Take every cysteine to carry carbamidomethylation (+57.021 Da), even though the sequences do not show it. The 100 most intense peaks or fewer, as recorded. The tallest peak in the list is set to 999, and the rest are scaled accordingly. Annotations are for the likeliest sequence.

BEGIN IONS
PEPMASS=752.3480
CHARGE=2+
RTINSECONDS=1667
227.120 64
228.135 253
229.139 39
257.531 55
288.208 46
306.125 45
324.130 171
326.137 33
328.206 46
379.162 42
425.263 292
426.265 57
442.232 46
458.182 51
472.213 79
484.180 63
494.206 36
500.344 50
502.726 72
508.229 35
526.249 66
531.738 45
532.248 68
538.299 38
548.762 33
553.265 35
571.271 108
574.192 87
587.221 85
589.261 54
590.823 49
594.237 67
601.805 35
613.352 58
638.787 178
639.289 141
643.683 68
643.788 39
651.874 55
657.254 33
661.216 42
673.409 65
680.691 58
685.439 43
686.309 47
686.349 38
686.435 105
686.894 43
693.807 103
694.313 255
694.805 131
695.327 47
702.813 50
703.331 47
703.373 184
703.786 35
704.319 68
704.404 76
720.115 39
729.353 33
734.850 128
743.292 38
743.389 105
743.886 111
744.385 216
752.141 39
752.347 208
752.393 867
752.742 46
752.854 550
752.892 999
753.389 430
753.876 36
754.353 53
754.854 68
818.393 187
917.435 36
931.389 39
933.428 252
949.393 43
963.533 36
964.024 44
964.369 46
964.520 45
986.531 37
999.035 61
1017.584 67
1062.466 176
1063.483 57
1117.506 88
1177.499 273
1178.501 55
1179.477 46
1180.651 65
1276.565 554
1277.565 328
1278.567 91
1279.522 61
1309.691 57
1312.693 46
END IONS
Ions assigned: 288.208 -> y2, 425.263 -> y3, 703.373 -> y5, 818.393 -> y6, 933.428 -> y7, 1062.466 -> y8, 531.738 -> y8^2+, 1177.499 -> y9, 589.261 -> y9^2+, 1276.565 -> y10, 638.787 -> y10^2+, 702.813 -> y11^2+, 228.135 -> b2, 442.232 -> b4, 571.271 -> b5, 686.309 -> b6, 686.349 -> y5-17, 693.807 -> y11-18^2+, 694.313 -> y11-17^2+, 553.265 -> b5-18, 752.347 -> prec^2+, 229.139 -> b2 13C, 426.265 -> y3 13C, 639.289 -> y10^2+ 13C, 1178.501 -> y9 13C, 1277.565 -> y10 13C, 1278.567 -> y10 13C2
Hits:
1. VQVDEDDFMHIR (99%)
Chemical formula: C64H98N18O22S; Calculated monoisotopic mass: 1502.6824 Da; Bond coverage: 9 of 11; Protein match: Cystatin domain-containing protein (JEQ12_001867, A0A836D7V5); Species: Ovis aries; Precursor neutral mass: 1502.681 Da; Stretches of unproven order: F8-M9, I11-R12
Likely co-fragmented peptide: HGEYGFQNALIVR (2+, m/z 752.39): 324.130 -> b3, 685.439 -> y6, 1017.584 -> y9, 1117.506 -> b10, 1180.651 -> y10, 1309.691 -> y11

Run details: The sample derives from Ovis aries. For digestion, trypsin was used. Mass spectrometer used: timsTOF Pro.